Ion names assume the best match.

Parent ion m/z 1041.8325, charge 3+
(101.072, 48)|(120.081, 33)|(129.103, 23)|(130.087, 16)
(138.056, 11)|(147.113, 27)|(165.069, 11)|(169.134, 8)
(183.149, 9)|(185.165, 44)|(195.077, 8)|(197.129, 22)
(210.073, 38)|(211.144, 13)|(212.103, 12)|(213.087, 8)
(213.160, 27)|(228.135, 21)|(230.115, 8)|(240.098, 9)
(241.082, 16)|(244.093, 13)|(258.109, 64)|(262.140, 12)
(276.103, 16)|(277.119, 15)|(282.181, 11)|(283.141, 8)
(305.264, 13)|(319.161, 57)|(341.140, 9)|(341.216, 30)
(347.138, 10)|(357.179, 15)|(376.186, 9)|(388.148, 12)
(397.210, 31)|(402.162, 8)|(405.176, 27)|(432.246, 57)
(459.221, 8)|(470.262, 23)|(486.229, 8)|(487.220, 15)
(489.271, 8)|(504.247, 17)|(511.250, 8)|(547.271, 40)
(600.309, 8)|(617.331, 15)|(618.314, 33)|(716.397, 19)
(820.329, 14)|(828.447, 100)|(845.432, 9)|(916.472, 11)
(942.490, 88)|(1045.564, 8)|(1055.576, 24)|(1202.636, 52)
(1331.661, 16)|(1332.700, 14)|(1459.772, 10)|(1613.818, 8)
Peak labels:
m/z 147.113: y1
m/z 262.140: y2
m/z 319.161: y3
m/z 432.246: y4
m/z 547.271: y5
m/z 618.314: y6
m/z 828.447: y8
m/z 942.490: y9
m/z 1055.576: y10
m/z 1202.636: y11
m/z 213.160: b2
m/z 341.216: b3
m/z 470.262: b4
m/z 617.331: b5
m/z 716.397: b6
m/z 845.432: b7
m/z 916.472: b8
m/z 129.103: y1-18
m/z 130.087: y1-17
m/z 1613.818: y15-64
m/z 600.309: b5-17
m/z 185.165: a2
m/z 183.149: internal PL-28
m/z 211.144: internal PL
m/z 212.103: internal NP
m/z 228.135: internal VQ
m/z 230.115: internal QE-28
m/z 240.098: internal QE-18
m/z 244.093: internal NE
m/z 258.109: internal QE
m/z 276.103: internal M[Oxidation]Q
m/z 277.119: internal EF
m/z 282.181: internal PLA
m/z 347.138: internal AM[Oxidation]Q
m/z 357.179: internal VQE
m/z 376.186: internal EFV
m/z 397.210: internal PLAD
m/z 402.162: internal EGTN
m/z 405.176: internal QEF
m/z 504.247: internal VQEF
m/z 101.072: imm. Q
m/z 120.081: imm. F
Interpretation: IVQEFVEAEGTNEAM[Oxidation]QEFINPLADIGDK, 99%
Formula: C136H211N33O49S | Error: +0.1 ppm | Explained intensity: 80% | Bond coverage: 17 of 27 | Protein match: 3-methylmercaptopropionyl-CoA dehydrogenase (acaD, Q0KEG1) | Position in protein: 471-498 | Neutral mass: 3122.476 Da | Order taken from the database: I1-V2, E9-E17, P21-L22

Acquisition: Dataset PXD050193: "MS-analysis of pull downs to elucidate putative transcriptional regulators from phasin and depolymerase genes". Organism of origin: Cupriavidus necator H16. Sample conditions: strain: Re2058/pCB113 (derived from H16); material: promoter pull-down eluate from crude protein extract; medium: mineral salts medium with canola oil and urea; treatment: promoter DNA pull-down. Proteins were digested with trypsin. Spectrometer: Q Exactive HF. The software merged each recognised isotope cluster into one peak at charge 1.